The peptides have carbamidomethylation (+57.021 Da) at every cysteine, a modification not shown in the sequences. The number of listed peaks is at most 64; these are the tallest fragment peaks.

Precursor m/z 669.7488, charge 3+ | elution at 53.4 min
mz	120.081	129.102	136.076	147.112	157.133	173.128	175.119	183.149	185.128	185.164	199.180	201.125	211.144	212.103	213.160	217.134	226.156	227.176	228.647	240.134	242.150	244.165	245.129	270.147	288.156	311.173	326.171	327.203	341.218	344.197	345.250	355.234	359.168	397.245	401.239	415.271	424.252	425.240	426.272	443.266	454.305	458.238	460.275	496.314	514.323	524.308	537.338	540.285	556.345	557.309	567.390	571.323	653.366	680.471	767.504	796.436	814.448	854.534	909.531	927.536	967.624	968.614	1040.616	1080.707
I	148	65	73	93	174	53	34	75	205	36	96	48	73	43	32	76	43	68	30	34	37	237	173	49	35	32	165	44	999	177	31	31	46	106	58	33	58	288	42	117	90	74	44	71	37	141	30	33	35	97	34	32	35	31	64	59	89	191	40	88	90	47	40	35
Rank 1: LALGSIMAGLLISSLILPPK, probability 0.99
Modifications: none | Precursor mass error: +1.6 ppm | Cleavages seen: 13 of 19 | Observed mass: 2006.225 Da | Order taken from the database: L1-A2, L3-G4, S5-G9
Ion assignments: 129.102 (y1-H2O) | 147.112 (y1) | 157.133 (a2) | 173.128 (int SI-CO) | 183.149 (int LP-CO) | 185.128 (b2) | 199.180 (int LL-CO) | 201.125 (int SI) | 211.144 (int LP) | 226.156 (y2-H2O) | 227.176 (int LL) | 242.150 (int ALG) | 244.165 (y2) | 270.147 (int ISS-H2O) | 288.156 (int ISS) | 341.218 (y3) | 355.234 (b4) | 401.239 (int LISS) | 424.252 (b5-H2O) | 454.305 (y4) | 537.338 (b6-H2O) | 567.390 (y5) | 680.471 (y6) | 767.504 (y7) | 796.436 (b9-H2O) | 814.448 (b9) | 854.534 (y8) | 909.531 (b10-H2O) | 927.536 (b10) | 967.624 (y9) | 1040.616 (b11) | 1080.707 (y10)

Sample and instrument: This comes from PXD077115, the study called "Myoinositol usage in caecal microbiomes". organism=Gallus gallus. Experimental condition: material: enrichment culture cell pellet from caecal digesta; treatment: 13C-labelled myo-inositol, 1 mM; dose: 1 mM; time: 8 hour incubation; medium: anaerobic minimal medium, 39 °C. The proteins had been digested by trypsin. Fragment spectra were generated by HCD and measured on Q Exactive HF.